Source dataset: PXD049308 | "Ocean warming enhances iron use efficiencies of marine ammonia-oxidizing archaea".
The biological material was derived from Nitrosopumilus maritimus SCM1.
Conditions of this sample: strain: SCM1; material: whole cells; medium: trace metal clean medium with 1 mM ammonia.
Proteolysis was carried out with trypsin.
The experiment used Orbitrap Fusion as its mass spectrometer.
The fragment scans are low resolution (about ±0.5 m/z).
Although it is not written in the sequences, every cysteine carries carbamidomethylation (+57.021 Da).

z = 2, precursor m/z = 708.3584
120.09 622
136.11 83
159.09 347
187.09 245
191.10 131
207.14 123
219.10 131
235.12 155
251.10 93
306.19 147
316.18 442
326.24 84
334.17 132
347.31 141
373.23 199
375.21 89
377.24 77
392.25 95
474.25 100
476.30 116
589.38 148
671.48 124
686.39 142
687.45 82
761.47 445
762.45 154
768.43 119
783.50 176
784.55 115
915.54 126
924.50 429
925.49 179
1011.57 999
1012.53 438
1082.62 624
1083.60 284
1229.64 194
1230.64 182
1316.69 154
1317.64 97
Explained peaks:
120.09,imm F
136.11,imm Y
159.09,a2
187.09,b2
306.19,a3
316.18,b3-18
334.17,b3
347.31,y3
377.24,a4
474.25,b5-18
476.30,y4
589.38,y5
686.39,y6-18
687.45,y6-18 13C
761.47,y7
762.45,y7 13C
924.50,y8
925.49,y8 13C
1011.57,y9
1012.53,y9 13C
1082.62,y10
1083.60,y10 13C
1229.64,y11
1230.64,y11 13C
1316.69,y12
1317.64,y12 13C
Proposed sequence: VSFASYGDIESLK
Est. probability: 0.99
Formula: C64H98N14O22
Bonds covered: 9 of 12
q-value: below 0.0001
Protein: Putative [LysW]-aminoadipate semialdehyde/glutamate semialdehyde transaminase (lysJ, A9A1K8)
Location: 154-166
Species: Nitrosopumilus maritimus